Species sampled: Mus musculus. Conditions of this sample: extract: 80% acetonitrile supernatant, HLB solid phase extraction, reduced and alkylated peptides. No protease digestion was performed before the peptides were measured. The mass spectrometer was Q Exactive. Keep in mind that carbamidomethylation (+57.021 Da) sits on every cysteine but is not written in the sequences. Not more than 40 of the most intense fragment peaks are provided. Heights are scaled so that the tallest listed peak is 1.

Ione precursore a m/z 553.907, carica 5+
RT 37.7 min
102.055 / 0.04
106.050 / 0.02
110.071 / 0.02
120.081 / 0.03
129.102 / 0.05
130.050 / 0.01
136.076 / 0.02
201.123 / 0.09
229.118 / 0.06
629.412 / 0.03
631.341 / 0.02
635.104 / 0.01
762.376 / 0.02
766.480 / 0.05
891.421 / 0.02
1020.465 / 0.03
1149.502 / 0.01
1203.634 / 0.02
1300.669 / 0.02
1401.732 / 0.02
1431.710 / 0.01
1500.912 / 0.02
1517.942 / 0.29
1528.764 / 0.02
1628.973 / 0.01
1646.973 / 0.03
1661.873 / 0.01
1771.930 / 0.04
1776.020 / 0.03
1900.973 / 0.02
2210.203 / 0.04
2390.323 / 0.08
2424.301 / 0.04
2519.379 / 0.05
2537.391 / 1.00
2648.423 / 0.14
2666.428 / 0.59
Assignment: VEFTREVEEEPGLRSLKHNKRVL [probable]
Chemical formula: C121H201N37O37; Monoisotopic mass: 2764.4984 Da; Cleavages seen: 8 of 22; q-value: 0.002; From protein: Hypoxia up-regulated protein 1 (Hyou1, Q9JKR6); Location: 447-469; Species: Mus musculus; Residues the ladder does not order: T4-E6, V7-E8, P11-H18, N19-L23
Assigned peaks: 629.412: y5; 1517.942: y13; 1646.973: y14; 1776.020: y15; 2390.323: y20; 2537.391: y21; 2666.428: y22; 229.118: b2; 762.376: b6; 1500.912: y13-NH3; 1628.973: y14-H2O; 2519.379: y21-H2O; 2648.423: y22-H2O; 201.123: a2; 102.055: Imm-E; 110.071: Imm-H; 120.081: Imm-F